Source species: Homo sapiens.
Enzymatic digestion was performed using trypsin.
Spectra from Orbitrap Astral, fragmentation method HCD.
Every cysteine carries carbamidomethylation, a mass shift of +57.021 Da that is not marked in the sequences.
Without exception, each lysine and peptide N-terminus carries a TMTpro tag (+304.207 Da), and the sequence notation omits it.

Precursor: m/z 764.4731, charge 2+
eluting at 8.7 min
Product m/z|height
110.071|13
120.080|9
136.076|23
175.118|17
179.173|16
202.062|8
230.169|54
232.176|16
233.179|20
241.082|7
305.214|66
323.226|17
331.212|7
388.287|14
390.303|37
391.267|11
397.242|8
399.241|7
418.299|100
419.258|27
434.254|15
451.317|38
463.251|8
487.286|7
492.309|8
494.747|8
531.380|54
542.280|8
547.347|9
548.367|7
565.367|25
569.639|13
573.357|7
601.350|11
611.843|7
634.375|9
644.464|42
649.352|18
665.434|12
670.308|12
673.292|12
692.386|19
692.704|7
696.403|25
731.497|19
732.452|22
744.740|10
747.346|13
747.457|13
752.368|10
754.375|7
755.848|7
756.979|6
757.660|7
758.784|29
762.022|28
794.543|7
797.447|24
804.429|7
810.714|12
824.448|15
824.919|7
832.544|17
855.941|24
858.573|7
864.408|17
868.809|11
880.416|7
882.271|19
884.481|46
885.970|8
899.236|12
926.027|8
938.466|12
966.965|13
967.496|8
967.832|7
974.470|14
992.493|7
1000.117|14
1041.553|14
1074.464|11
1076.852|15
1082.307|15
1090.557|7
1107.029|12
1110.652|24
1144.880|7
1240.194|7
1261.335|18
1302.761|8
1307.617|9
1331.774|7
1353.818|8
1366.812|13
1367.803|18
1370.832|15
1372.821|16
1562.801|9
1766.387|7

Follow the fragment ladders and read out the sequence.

The neutral mass of the precursor (m/z 764.4731, 2+) is 1526.932 Da.

y ions read from the C-terminal end; the starting point is water plus a proton (19.018):
y1 451.317: +432.299 = K(+304.21)
y2 565.367: +114.050 = N
y3 696.403: +131.036 = M
y4 797.447: +101.044 = T
y5 884.481: +87.034 = S
y7 1110.652: +226.171 = a gap consistent with L/I + L/I
The gap from the last y ion to the whole peptide (MH+) is 417.29, which corresponds to L/I with the terminal +304.21

Starting from a proton (1.007), the b series reads from the N-terminus:
b1 418.299: +417.292 = L/I with the terminal +304.21
b2 531.380: +113.081 = L/I
b3 644.464: +113.084 = L/I
b4 731.497: +87.033 = S
b5 832.544: +101.047 = T
MH+ - H2O - last b ion: 677.38 = a stretch of undetermined residues

For the matched peptide, ILISTMNK, the calculated mass is 1526.935 Da. The steps do not tell L from I, so the letters chosen there are not shown by the ladders.

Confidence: 99%
Peak identities: y1 451.317; y2 565.367; y3 696.403; y4 797.447; y5 884.481; y7 1110.652; b1 418.299; b2 531.380; b3 644.464; b4 731.497; b5 832.544; a1 390.303; intact tag 305.214